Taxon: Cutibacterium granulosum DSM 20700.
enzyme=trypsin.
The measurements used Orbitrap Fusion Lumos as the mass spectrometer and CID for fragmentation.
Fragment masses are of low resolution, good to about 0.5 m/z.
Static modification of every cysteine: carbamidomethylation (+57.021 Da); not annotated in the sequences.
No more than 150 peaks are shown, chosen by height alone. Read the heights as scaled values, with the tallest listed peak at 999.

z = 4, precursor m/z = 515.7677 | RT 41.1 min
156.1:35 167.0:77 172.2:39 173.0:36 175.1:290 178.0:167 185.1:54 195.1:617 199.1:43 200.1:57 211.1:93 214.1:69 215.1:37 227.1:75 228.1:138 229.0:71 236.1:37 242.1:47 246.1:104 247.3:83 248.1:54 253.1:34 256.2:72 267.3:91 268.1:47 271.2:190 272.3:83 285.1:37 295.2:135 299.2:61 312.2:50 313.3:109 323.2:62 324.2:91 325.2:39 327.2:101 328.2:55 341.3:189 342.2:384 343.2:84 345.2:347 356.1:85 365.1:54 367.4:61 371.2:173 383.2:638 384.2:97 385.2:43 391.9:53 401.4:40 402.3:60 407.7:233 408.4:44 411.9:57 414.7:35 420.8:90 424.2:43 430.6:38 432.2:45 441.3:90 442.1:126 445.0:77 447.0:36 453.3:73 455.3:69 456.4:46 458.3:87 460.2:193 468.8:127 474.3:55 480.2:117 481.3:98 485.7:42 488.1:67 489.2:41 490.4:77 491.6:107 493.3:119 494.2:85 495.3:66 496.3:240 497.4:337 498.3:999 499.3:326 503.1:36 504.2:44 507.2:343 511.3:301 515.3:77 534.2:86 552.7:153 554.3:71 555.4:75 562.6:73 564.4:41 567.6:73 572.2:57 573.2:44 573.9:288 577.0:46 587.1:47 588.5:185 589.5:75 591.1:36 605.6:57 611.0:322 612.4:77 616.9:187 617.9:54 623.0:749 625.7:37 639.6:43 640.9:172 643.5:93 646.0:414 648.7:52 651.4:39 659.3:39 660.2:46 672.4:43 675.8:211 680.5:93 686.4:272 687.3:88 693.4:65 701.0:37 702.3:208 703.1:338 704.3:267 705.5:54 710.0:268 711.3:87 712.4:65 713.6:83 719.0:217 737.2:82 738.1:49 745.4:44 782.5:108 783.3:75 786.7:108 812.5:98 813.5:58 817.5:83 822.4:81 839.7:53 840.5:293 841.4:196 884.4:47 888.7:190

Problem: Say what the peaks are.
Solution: 175.1 (y1), 246.1 (y2), 383.2 (y3), 511.3 (y4), 711.3 (y6), 782.5 (y7), 611.0 (y11 2+), 623.0 (y16 3+), 195.1 (b2), 342.2 (b3), 840.5 (b7), 420.8 (b7 2+), 719.0 (b13 2+), 228.1 (y2-H2O), 493.3 (y4-H2O), 693.4 (y6-H2O), 324.2 (b3-H2O), 822.4 (b7-H2O), 710.0 (b13-H2O 2+), 384.2 (y3 iso1), 841.4 (b7 iso1)

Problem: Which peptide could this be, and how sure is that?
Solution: GHFFVDHPELVASLQHAR, 0.99

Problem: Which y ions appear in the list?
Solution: y1, y2, y3, y4, y6, y7, y11 and y16.